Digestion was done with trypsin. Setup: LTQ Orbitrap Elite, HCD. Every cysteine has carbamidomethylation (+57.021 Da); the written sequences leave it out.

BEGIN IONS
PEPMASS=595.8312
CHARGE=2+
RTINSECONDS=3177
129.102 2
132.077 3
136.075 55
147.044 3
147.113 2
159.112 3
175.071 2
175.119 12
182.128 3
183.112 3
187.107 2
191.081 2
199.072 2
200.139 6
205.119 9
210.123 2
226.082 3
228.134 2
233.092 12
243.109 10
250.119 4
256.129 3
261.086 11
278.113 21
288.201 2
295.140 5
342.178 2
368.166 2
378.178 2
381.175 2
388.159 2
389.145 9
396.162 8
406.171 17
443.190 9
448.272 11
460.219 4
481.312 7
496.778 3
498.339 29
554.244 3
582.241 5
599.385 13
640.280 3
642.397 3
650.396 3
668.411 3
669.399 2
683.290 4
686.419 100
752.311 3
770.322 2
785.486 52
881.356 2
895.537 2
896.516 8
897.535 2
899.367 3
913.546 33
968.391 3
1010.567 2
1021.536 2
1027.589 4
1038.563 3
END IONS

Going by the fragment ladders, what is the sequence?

At charge 2+, a precursor m/z of 595.8312 gives a neutral mass of 1189.648 Da.

y series, C-terminal end first, starting from the mass of water plus a proton (19.018):
y1 175.119: +156.101 = R
y2 288.201: +113.082 = L/I
y4 498.339: +210.138 = a gap that may be L/I + P (this step gives no order)
y5 599.385: +101.046 = T
y6 686.419: +87.034 = S
y7 785.486: +99.067 = V
y8 913.546: +128.060 = Q
y9 1027.589: +114.043 = N
Delta mass, final y ion to intact peptide (MH+): 163.07 = Y

b fragments, read from the N-terminus, starting with one proton (1.007):
b2 278.113: +277.106 = a gap that may be N + Y (this step gives no order)
b3 406.171: +128.058 = Q

From these steps alone: YNQVST(210.138 Da)LR. Mass does not tell L from I, so L stands for either.

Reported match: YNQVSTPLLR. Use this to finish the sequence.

210.138: PL, 210.137 by calculation
Peptide mass: 1189.646 Da (calculated).

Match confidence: 99%
Peak labels: 175.12 is y1, 288.20 is y2, 498.34 is y4, 599.39 is y5, 686.42 is y6, 785.49 is y7, 913.55 is y8, 1027.59 is y9, 278.11 is b2, 406.17 is b3, 481.31 is y4-NH3, 668.41 is y6-H2O, 669.40 is y6-NH3, 895.54 is y8-H2O, 896.52 is y8-NH3, 448.27 is y8-H2O++, 1010.57 is y9-NH3, 261.09 is b2-NH3, 388.16 is b3-H2O, 389.15 is b3-NH3, 250.12 is a2, 378.18 is a3, 159.11 is internal VS-CO, 187.11 is internal VS, 200.14 is internal QV-CO, 228.13 is internal QV, 243.11 is internal NQ, 342.18 is internal NQV, 136.08 is Y immonium